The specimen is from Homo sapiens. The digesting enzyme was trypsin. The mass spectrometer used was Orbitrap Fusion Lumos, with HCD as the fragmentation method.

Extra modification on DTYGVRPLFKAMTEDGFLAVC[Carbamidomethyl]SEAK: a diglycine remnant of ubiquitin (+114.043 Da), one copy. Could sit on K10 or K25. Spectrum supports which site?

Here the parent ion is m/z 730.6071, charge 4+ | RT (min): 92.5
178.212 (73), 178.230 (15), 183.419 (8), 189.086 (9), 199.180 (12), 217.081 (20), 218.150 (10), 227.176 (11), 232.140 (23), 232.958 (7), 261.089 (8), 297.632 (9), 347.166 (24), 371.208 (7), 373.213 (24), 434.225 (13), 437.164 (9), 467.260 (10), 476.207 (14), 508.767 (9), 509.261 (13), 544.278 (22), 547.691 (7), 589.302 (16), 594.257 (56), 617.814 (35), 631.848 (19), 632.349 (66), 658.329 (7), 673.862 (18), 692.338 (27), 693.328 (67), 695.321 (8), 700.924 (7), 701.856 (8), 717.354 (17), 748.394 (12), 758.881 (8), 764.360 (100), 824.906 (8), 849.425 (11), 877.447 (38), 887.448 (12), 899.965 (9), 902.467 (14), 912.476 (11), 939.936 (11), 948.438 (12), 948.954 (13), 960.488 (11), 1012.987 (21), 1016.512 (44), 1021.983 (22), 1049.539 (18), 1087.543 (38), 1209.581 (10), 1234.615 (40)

With the modification on K10 there is a fit to y5 at 594.257, y6 at 693.328 and y7 at 764.360; with it on K25 there is not. It is on K10, making the peptide DTYGVRPLFK[GG]AMTEDGFLAVC[Carbamidomethyl]SEAK.

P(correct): 0.99
Peaks accounted for: 218.150 (y2), 434.225 (y4), 594.257 (y5), 297.632 (y5(2+)), 693.328 (y6), 347.166 (y6(2+)), 764.360 (y7), 877.447 (y8), 217.081 (b2), 437.164 (b4), 692.338 (b6), 902.467 (b8), 1049.539 (b9), 948.438 (b16(2+)), 1021.983 (b17(2+)), 939.936 (b16-17(2+)), 1012.987 (b17-18(2+)), 189.086 (a2)